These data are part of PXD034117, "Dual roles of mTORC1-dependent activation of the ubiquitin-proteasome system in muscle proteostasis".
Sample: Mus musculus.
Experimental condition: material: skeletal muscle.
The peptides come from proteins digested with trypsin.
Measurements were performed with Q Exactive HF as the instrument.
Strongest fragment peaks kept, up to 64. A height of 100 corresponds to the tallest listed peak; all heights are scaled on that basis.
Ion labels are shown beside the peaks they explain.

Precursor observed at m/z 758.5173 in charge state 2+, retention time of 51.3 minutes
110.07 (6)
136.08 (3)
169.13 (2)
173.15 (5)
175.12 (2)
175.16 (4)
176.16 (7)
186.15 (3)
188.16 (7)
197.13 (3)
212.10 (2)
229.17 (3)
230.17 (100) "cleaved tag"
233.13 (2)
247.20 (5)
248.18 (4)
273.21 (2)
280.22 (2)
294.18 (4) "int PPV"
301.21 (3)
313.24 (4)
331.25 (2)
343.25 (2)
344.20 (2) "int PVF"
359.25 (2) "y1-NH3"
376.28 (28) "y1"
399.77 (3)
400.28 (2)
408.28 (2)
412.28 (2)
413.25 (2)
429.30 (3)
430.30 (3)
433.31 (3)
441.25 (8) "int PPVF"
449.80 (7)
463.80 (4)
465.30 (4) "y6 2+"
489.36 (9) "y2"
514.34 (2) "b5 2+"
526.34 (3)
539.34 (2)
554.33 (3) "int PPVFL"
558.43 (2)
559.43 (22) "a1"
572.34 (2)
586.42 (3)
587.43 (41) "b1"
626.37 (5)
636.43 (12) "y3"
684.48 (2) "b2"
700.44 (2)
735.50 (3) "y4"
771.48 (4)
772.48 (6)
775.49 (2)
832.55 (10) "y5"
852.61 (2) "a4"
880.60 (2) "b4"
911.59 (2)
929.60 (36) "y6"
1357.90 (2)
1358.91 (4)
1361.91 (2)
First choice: (tmt)-K(tmt)PPVFLK(tmt) (99%)
Modifications: a TMT 6/10/11-plex tag on the N-terminus, a TMT 6/10/11-plex tag on K1 and a TMT 6/10/11-plex tag on K7
Molecular formula: C66[13C]12H129N12[15N]3O14
Monoisotopic mass: 1515.0157 Da
Mass error: +2.9 ppm
Bond coverage: 6 of 6
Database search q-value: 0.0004
Protein match: Oxaloacetate tautomerase Fahd2a, mitochondrial (Fahd2a, Q3TC72)
Location: 287-293
Protein's organism: Mus musculus
Neutral mass: 1515.020 Da
Order not fixed by the main ion series: none